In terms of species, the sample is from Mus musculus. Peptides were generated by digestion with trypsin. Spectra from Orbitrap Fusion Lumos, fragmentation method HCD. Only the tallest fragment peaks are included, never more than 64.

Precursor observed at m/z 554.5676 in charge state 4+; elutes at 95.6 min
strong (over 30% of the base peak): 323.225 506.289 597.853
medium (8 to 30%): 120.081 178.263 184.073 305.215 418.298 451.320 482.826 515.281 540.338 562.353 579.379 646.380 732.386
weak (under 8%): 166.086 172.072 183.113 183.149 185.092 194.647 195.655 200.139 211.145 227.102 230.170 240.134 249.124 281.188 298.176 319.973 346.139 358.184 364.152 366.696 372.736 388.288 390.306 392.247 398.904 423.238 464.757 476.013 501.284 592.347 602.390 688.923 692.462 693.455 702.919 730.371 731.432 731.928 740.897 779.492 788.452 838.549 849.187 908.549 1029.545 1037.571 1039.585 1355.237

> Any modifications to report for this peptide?
Yes. Modification(s): a TMTpro tag on the N-terminus and a TMTpro tag on K14.

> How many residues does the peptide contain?
The peptide is 14 residues long.

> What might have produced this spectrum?
[+304.2071]-SNPELTTLFESIQK[+304.2071]
Assignment confidence: firm, 99%

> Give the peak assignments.
120.081  F immonium
305.215  whole tag
346.139  FES-H2O internal
364.152  FES internal
392.247  b1
451.320  y1
506.289  b2
562.353  y2-NH3
579.379  y2
692.462  y3
732.386  b4
779.492  y4
1029.545  b7-H2O

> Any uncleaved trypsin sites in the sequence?
Count: 0.

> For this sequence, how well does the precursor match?
The theoretical m/z is 554.5671, which gives an error of +0.9 ppm.

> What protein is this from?
Cullin-associated NEDD8-dissociated protein 2 (Cand2, Q6ZQ73), residues 1208 to 1221.